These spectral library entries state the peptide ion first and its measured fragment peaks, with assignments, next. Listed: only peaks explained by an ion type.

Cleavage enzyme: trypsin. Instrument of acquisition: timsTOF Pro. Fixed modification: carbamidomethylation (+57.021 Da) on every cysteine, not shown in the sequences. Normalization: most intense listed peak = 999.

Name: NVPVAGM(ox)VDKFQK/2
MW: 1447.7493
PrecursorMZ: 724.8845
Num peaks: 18
481.28 17 b5
550.34 24 y4
569.80 19 y10^2
609.32 36 y11-H2O^2
665.37 23 y5
692.89 27 parent-CH4SO^2
716.38 12 parent-NH3^2
764.44 24 y6
904.50 16 y8-CH4SO
911.47 13 y7
968.49 54 y8
975.53 15 y9-CH4SO
1039.53 102 y9
1074.59 11 y10-CH4SO
1171.65 145 y11-CH4SO
1217.63 63 y11-H2O
1235.65 999 y11
1448.77 351 parent
Probability: 0.99